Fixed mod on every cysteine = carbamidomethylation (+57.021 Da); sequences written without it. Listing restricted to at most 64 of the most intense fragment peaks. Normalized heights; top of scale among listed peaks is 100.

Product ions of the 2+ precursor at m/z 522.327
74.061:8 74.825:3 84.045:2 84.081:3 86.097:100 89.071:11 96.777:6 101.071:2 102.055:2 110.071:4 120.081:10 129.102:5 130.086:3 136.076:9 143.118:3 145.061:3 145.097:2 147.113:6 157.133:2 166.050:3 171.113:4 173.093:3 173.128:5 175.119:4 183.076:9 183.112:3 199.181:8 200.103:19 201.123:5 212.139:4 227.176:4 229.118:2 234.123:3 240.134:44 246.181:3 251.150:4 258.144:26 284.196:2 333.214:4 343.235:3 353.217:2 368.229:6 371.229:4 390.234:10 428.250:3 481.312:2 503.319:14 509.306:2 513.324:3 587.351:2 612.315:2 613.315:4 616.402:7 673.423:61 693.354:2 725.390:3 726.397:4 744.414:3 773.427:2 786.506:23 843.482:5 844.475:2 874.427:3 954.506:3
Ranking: {"GSLLGIIGSVK": "99%"}
Modified residues: none
Formula: C47H86N12O14
Explained intensity: 70%
Order taken from the database: G1-S2
Assignments: 86.097 [immonium L/I], 673.423 [y7], 240.134 [b3-H2O], 258.144 [b3], 786.506 [y8], 503.319 [y5], 390.234 [y4], 199.181 [internal LL-CO], 616.402 [y6], 147.113 [y1], 129.102 [y1-H2O], 201.123 [internal SL], 173.128 [internal SL-CO], 171.113 [internal LG], 227.176 [internal LL], 333.214 [y3], 371.229 [b4], 343.235 [a4], 513.324 [prec-H2O++], 143.118 [internal LG-CO], 84.081 [immonium K-NH3], 145.061 [b2], 428.250 [b5], 246.181 [y2], 130.086 [y1-NH3], 183.112 [internal SL-H2O], 284.196 [internal LLG], 353.217 [b4-H2O]

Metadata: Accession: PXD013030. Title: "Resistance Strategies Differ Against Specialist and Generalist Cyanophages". Recorded for this sample: organism: Synechococcus; treatment: cyanophage infection. Peptides were produced with trypsin as the protease. The instrument in this experiment was Q Exactive; ions were fragmented by HCD.